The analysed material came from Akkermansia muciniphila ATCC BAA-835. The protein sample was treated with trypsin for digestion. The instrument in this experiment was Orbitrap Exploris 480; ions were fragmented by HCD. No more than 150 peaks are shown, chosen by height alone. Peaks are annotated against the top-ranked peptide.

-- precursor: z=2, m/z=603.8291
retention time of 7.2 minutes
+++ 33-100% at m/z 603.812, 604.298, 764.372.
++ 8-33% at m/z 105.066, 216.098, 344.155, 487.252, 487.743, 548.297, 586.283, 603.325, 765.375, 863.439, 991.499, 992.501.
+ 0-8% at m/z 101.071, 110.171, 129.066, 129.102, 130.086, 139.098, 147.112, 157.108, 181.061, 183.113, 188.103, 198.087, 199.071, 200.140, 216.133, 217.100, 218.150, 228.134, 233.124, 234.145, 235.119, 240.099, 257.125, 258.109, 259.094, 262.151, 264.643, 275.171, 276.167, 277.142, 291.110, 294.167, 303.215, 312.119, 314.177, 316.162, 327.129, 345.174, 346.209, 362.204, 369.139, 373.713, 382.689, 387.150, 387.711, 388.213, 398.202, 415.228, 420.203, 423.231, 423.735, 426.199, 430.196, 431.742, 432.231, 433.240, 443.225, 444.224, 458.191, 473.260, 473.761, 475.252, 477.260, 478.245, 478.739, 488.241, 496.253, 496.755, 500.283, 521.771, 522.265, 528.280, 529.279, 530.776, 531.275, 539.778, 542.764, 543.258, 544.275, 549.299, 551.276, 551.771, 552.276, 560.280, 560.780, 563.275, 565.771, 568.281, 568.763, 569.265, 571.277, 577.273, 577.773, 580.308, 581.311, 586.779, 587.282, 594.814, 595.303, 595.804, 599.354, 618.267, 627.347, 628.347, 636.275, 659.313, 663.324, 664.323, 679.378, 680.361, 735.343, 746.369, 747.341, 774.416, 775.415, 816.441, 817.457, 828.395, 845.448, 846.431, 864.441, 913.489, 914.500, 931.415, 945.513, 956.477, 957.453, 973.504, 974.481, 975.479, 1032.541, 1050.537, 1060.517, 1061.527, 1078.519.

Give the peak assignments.
101.071 imm. Q; 129.102 y(1)-H2O; 130.086 y(1)-NH3; 147.112 y(1); 216.133 y(2)-H2O; 234.145 y(2); 277.142 b(2)-NH3; 294.167 b(2); 314.177 b(5)++; 345.174 y(3)-NH3; 362.204 y(3); 387.711 b(6)++; 388.213 b(6)++ isotope; 415.228 y(4)-H2O; 423.231 b(7)++; 423.735 b(7)++ isotope; 433.240 y(4); 500.283 a(4); 521.771 b(9)-H2O++; 522.265 b(9)-NH3++; 528.280 b(4); 529.279 b(4) isotope; 530.776 b(9)++; 531.275 b(9)++ isotope; 580.308 y(5); 581.311 y(5) isotope; 599.354 a(5); 627.347 b(5); 628.347 b(5) isotope; 679.378 y(6); 774.416 b(6); 775.415 b(6) isotope; 816.441 y(7); 817.457 a(7); 845.448 b(7); 913.489 y(8); 914.500 y(8) isotope; 945.513 a(8); 956.477 b(8)-NH3; 973.504 b(8); 1032.541 y(9)-H2O

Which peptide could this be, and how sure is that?
RHPHVFAQSK - firm

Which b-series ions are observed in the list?
b2, b4, b5, b6, b7, b8 and b9.